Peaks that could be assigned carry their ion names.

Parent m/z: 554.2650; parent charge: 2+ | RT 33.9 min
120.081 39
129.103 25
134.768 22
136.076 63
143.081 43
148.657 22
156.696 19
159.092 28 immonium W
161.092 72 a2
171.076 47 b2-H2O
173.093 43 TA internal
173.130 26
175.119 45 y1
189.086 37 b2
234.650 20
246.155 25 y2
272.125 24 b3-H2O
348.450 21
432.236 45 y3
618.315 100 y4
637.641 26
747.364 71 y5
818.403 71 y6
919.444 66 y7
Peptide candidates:
1. TSTAEWWAR - 99%
Modified residues: none | Molecular formula: C50H70N14O15 | Mass error: +0.8 ppm | Cleavages seen: 7 of 8 | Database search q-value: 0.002 | Source protein: Sucrase-isomaltase, intestinal (SI, P14410) | Location: 1368-1376 | Organism: Homo sapiens | Observed mass: 1106.515 Da

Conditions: Sample source (organism): Homo sapiens. Peptides were generated by digestion with trypsin. The mass spectrometer used was Orbitrap Exploris 480, with HCD as the fragmentation method.